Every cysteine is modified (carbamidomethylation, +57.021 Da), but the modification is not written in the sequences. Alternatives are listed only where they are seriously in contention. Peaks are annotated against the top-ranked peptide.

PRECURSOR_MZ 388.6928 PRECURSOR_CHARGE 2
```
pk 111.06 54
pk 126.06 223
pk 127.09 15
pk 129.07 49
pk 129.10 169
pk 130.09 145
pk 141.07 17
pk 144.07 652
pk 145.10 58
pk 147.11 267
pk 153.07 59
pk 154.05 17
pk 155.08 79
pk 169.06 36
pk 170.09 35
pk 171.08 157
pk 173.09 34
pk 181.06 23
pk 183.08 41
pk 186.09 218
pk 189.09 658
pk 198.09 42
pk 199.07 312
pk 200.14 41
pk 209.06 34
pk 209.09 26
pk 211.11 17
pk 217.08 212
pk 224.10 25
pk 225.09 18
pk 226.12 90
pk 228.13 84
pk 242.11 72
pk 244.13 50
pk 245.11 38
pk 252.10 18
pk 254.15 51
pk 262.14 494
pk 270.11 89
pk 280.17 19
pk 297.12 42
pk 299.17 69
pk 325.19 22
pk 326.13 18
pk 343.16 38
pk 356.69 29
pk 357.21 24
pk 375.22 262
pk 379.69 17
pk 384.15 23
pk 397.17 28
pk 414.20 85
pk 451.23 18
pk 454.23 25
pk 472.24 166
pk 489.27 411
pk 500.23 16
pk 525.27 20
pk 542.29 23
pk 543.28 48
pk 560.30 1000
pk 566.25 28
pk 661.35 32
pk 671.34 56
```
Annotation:
147.11	y1 +K
262.14	y2 +D
375.22	y3 +L
489.27	y4 +N
560.30	y5 +A
661.35	y6 +T
217.08	b2 +DT
129.10	y1-H2O
130.09	y1-NH3
244.13	y2-H2O
245.11	y2-NH3
357.21	y3-H2O
472.24	y4-NH3
542.29	y5-H2O
543.28	y5-NH3
199.07	b2-H2O
270.11	b3-H2O
384.15	b4-H2O
189.09	a2
379.69	parent-H2O²⁺
145.10	TA-CO internal
155.08	TA-H2O internal
173.09	TA internal
186.09	AN internal
200.14	NL-CO internal
228.13	NL internal
299.17	ANL internal
343.16	NLD internal
414.20	ANLD internal
Candidate sequences:
1. DTANLDK, 99%
Monoisotopic mass: 775.3712 Da
Precursor error: -0.2 ppm
Intensity explained: 71%
Taxon: Homo sapiens

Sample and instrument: The sample was sourced from Homo sapiens. The enzyme used for digestion was trypsin. Spectra were acquired by HCD fragmentation.